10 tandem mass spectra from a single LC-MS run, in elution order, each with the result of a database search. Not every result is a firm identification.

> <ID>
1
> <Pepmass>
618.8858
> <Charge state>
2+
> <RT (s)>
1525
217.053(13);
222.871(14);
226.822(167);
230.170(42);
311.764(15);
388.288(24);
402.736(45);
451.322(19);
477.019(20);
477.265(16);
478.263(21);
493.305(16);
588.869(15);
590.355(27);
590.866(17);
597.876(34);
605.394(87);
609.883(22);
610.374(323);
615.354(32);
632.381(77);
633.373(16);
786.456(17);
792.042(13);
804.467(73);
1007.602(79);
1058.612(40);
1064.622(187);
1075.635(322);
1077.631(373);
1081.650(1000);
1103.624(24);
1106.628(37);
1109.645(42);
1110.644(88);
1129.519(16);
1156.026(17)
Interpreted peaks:
451.322: y(1)
605.394: y(3)
632.381: b(4)
786.456: b(6)
615.354: b(4)-NH3
609.883: precursor-H2O++
610.374: precursor-NH3++
Best hit: (tmtpro)-GGGRPGK(tmtpro)
Est. probability: 0.80

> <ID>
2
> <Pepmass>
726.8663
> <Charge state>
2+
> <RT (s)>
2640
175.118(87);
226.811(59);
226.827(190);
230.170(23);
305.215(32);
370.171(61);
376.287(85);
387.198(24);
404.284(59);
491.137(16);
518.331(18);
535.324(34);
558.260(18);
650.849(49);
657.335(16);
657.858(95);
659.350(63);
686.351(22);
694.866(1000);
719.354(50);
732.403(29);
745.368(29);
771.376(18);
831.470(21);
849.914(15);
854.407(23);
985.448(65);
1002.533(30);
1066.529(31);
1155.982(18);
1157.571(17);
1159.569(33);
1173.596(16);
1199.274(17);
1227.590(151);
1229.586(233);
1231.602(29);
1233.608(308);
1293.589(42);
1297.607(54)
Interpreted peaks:
175.118: y(1)
387.198: y(3)
558.260: y(5)
657.335: y(6)
771.376: y(7)
404.284: b(1)
535.324: b(2)
1066.529: b(7)
370.171: y(3)-NH3
854.407: y(8)-CH4SO
985.448: y(9)-CH4SO
732.403: b(4)-CH4SO
831.470: b(5)-CH4SO
1002.533: b(7)-CH4SO
376.287: a(1)
694.866: precursor-CH4SO++
305.215: whole tag
Best hit: (tmtpro)-VMM(ox)NVGNPDR
Est. probability: 0.85

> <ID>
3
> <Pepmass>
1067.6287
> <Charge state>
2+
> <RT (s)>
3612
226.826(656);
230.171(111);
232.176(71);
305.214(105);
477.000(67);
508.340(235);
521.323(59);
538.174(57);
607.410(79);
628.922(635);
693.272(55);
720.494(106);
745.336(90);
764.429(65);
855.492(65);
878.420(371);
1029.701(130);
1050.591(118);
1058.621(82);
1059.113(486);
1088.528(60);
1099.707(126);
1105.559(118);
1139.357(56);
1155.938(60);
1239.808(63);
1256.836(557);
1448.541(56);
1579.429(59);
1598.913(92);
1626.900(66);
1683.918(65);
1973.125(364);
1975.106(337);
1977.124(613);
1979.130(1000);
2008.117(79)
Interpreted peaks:
508.340: y(2)
607.410: y(3)
720.494: y(4)
1029.701: y(7)
1256.836: y(9)
628.922: y(9)++
878.420: b(6)
1105.559: b(8)
764.429: b(12)++
1626.900: b(13)
1683.918: b(14)
1239.808: y(9)-NH3
1088.528: b(8)-NH3
1598.913: a(13)
1058.621: precursor-H2O++
1059.113: precursor-NH3++
305.214: whole tag
Best hit: (tmtpro)-GNASEDARPIVLVGK(tmtpro)
Est. probability: 0.90

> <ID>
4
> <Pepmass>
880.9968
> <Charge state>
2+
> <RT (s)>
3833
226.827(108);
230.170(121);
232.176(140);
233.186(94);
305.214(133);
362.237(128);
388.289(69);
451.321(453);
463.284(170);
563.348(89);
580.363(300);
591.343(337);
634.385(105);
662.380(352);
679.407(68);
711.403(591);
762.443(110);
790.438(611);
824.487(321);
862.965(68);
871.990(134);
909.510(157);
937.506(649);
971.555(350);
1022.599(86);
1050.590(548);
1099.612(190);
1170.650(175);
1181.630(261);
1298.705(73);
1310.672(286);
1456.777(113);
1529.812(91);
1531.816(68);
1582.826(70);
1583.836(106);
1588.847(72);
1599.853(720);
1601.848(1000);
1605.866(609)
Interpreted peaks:
451.321: y(1)
580.363: y(2)
711.403: y(3)
824.487: y(4)
971.555: y(5)
1099.612: y(6)
1170.650: y(7)
1298.705: y(8)
362.237: b(1)
463.284: b(2)
591.343: b(3)
662.380: b(4)
790.438: b(5)
937.506: b(6)
1050.590: b(7)
1181.630: b(8)
1310.672: b(9)
563.348: a(3)
634.385: a(4)
762.443: a(5)
909.510: a(6)
1022.599: a(7)
871.990: precursor-H2O++
305.214: whole tag
Best hit: (tmtpro)-GTQAQFIMEK(tmtpro)
Est. probability: 0.99

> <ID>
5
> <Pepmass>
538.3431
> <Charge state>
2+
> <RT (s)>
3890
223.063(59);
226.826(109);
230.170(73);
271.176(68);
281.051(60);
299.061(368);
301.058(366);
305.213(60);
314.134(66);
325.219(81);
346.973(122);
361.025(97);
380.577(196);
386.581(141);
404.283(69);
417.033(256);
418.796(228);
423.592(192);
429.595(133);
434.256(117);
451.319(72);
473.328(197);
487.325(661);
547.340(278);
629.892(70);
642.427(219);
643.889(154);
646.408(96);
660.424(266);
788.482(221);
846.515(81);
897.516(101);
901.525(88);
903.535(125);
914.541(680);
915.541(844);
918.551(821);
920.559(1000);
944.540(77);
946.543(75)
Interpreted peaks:
642.427: y(6)
434.256: b(1)
547.340: b(2)
646.408: b(3)
788.482: b(5)
271.176: y(2)-NH3
305.213: whole tag
Best hit: (tmtpro)-ELVAAIR
Est. probability: 0.90

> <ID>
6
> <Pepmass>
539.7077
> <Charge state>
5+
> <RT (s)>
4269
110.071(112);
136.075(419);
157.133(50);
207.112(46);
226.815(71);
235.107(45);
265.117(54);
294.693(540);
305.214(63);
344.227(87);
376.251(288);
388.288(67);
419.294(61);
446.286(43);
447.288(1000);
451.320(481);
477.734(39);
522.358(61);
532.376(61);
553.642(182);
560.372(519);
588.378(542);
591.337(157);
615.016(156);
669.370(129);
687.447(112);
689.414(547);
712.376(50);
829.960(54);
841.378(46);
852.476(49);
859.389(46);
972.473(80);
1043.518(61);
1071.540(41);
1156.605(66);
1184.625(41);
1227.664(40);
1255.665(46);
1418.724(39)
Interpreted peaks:
451.320: y(1)
588.378: y(2)
294.693: y(2)++
687.447: y(3)
344.227: y(3)++
829.960: y(12)++
553.642: y(12)+++
591.337: y(13)+++
615.016: y(14)+++
669.370: y(15)+++
376.251: b(1)
447.288: b(2)
560.372: b(3)
689.414: b(4)
852.476: b(5)
419.294: a(2)
532.376: a(3)
207.112: YA-CO internal
235.107: YA internal
110.071: H immonium
136.075: Y immonium
305.214: whole tag
Best hit: (tmtpro)-AAIEYAIANDRDSVTLVHK(tmtpro)
Est. probability: 0.99

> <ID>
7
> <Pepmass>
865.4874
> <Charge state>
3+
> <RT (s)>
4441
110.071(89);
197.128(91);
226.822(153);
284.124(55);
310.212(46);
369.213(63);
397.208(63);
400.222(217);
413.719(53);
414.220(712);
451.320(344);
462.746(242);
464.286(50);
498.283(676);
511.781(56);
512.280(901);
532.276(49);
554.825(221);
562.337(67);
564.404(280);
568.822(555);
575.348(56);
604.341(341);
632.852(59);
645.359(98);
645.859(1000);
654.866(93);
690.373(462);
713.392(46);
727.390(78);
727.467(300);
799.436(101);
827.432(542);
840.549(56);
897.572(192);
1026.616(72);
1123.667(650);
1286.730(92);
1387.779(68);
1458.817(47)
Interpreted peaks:
451.320: y(1)
564.404: y(2)
727.467: y(3)
840.549: y(4)
897.572: y(5)
1026.616: y(6)
1123.667: y(7)
562.337: y(7)++
1286.730: y(8)
1387.779: y(9)
1458.817: y(10)
575.348: b(3)
690.373: b(4)
827.432: b(5)
414.220: b(5)++
462.746: b(6)++
512.280: b(7)++
568.822: b(8)++
604.341: b(9)++
654.866: b(10)++
645.859: b(10)-H2O++
727.390: b(11)-H2O++
799.436: a(5)
197.128: PV internal
284.124: PEG internal
310.212: PVI internal
397.208: PEGL internal
645.359: PVIATY internal
110.071: H immonium
Best hit: (tmtpro)-QAADHPVIATYPEGLYLK(tmtpro)
Est. probability: 0.98

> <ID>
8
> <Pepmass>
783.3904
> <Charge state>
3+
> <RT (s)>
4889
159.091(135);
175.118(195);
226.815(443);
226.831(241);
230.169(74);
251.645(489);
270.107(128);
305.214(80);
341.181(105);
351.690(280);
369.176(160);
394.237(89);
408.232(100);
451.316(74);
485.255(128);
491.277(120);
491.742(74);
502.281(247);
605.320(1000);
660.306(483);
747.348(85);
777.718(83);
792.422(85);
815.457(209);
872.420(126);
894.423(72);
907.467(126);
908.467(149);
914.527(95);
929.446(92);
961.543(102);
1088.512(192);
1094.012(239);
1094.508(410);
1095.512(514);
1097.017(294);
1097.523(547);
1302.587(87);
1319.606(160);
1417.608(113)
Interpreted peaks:
175.118: y(1)
502.281: y(4)
251.645: y(4)++
491.742: y(8)++
1319.606: y(11)
660.306: y(11)++
872.420: y(15)++
929.446: y(16)++
491.277: b(2)
605.320: b(3)
815.457: b(5)
914.527: b(6)
485.255: y(4)-NH3
747.348: y(6)-NH3
894.423: y(7)-NH3
1302.587: y(11)-NH3
1417.608: y(12)-NH3
777.718: precursor-NH3+++
305.214: whole tag
Best hit: (tmtpro)-GENPLVDSYSAFFDNGRR
Est. probability: 0.90

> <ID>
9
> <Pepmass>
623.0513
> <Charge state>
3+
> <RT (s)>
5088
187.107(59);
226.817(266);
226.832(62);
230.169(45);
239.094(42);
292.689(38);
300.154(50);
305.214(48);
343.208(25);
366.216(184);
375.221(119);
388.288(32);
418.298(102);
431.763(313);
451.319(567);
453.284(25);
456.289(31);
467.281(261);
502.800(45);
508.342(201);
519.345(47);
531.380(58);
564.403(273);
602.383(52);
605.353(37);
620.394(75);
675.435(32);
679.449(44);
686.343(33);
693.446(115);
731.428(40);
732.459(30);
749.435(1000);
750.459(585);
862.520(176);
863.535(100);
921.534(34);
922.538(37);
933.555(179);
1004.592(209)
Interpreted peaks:
451.319: y(1)
564.403: y(2)
693.446: y(3)
418.298: b(1)
519.345: b(2)
620.394: b(3)
749.435: b(4)
862.520: b(5)
933.555: b(6)
1004.592: b(7)
675.435: y(3)-H2O
732.459: y(4)-H2O
602.383: b(3)-H2O
731.428: b(4)-H2O
300.154: IGE internal
305.214: whole tag
Best hit: (tmtpro)-LTTEIAAIGEIK(tmtpro)
Est. probability: 0.99

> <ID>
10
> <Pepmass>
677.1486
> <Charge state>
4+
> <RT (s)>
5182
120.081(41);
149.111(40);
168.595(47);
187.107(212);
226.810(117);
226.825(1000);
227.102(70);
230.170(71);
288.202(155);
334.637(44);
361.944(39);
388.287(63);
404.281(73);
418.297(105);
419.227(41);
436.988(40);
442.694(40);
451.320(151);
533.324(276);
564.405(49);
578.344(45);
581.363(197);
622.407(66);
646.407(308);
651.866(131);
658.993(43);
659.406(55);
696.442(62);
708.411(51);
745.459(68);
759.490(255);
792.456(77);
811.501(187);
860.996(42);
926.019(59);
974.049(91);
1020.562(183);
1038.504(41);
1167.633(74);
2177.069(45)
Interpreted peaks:
288.202: y(2)
811.501: y(7)
622.407: y(8)++
860.996: y(12)++
974.049: y(14)++
404.281: b(1)
533.324: b(2)
646.407: b(3)
759.490: b(4)
696.442: y(6)-H2O
120.081: F immonium
Best hit: (tmtpro)-VELLPENSEFK(tmtpro)PIVVDLR
Est. probability: 0.90

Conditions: Protease used: trypsin. Instrument: Orbitrap Fusion Lumos.